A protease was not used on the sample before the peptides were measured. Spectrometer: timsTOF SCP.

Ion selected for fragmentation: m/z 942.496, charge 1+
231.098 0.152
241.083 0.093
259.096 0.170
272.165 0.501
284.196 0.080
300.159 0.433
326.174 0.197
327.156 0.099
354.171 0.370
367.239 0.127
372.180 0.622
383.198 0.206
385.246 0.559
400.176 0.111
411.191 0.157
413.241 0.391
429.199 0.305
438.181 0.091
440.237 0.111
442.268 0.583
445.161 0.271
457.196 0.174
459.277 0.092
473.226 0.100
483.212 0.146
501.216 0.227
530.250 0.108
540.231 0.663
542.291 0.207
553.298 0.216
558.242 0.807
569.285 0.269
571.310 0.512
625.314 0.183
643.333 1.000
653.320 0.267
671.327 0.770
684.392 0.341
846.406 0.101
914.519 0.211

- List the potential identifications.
  EEGELIGPV, 95%

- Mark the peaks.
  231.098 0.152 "a2"
241.083 0.093 "unknown"
259.096 0.170 "b2"
272.165 0.501 "y3"
284.196 0.080 "internal LIG"
300.159 0.433 "internal GEL"
326.174 0.197 "unknown"
327.156 0.099 "unknown"
354.171 0.370 "unknown"
367.239 0.127 "y4-H2O"
372.180 0.622 "unknown"
383.198 0.206 "unknown"
385.246 0.559 "y4"
400.176 0.111 "unknown"
411.191 0.157 "unknown"
413.241 0.391 "internal GELI"
429.199 0.305 "internal EGEL"
438.181 0.091 "unknown"
440.237 0.111 "unknown"
442.268 0.583 "unknown"
445.161 0.271 "b4"
457.196 0.174 "unknown"
459.277 0.092 "unknown"
473.226 0.100 "unknown"
483.212 0.146 "unknown"
501.216 0.227 "unknown"
530.250 0.108 "a5"
540.231 0.663 "b5-H2O"
542.291 0.207 "unknown"
553.298 0.216 "unknown"
558.242 0.807 "b5"
569.285 0.269 "unknown"
571.310 0.512 "unknown"
625.314 0.183 "unknown"
643.333 1.000 "a6"
653.320 0.267 "b6-H2O"
671.327 0.770 "b6"
684.392 0.341 "y7"
846.406 0.101 "unknown"
914.519 0.211 "unknown"

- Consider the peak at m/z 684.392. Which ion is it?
  The peak at m/z 684.392 is y7: the last 7 residues (GELIGPV), charge 1+.

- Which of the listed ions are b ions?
  b2, b4, b5 and b6.